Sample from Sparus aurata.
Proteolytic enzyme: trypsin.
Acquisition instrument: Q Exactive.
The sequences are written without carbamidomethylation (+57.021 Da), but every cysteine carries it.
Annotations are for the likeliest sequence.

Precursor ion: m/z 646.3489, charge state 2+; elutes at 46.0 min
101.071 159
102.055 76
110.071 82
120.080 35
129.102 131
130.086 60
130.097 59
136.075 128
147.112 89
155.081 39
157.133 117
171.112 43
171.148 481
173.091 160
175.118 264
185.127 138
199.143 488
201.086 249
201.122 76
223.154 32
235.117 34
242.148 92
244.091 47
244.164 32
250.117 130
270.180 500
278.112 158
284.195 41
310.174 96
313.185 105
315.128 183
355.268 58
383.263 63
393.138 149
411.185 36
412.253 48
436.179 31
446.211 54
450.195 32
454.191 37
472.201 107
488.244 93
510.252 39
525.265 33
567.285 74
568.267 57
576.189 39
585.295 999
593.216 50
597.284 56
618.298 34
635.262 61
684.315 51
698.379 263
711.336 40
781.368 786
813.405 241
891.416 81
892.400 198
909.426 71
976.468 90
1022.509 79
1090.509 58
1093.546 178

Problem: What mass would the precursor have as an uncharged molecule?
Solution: Using (m/z − 1.00728) × 2, the mass is 1290.683 Da.

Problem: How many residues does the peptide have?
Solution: The peptide has 12 residues.

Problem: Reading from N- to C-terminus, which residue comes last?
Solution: K = lysine.

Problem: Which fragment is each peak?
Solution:
  147.11 y1 +K
  310.17 y2 +Y
  510.25 y4 +AE
  597.28 y5 +S
  684.32 y6 +S
  781.37 y7 +P
  909.43 y8 +Q
  1022.51 y9 +L
  1093.55 y10 +A
  199.14 b2 +VV
  270.18 b3 +A
  383.26 b4 +L
  129.10 y1-H2O
  130.09 y1-NH3
  891.42 y8-H2O
  892.40 y8-NH3
  446.21 y8-H2O^2
  171.15 a2
  355.27 a4
  157.13 AL-CO internal
  171.11 VA internal
  185.13 AL internal
  242.15 LQ internal
  284.20 VAL internal
  313.19 ALQ internal
  412.25 VALQ internal
  472.20 PSSAE internal
  635.26 PSSAEY internal
  101.07 immonium Q
  102.06 immonium E
  136.08 immonium Y

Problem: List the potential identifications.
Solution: VVALQPSSAEYK (very strong)
Another precursor seems to contribute: AENYDIPPTDR (2+, m/z 645.80): y1 175.12, b2 201.09, b3 315.13, y4 488.24, y5 585.30, b5 593.22, y6 698.38, y7 813.41, y8 976.47, y9 1090.51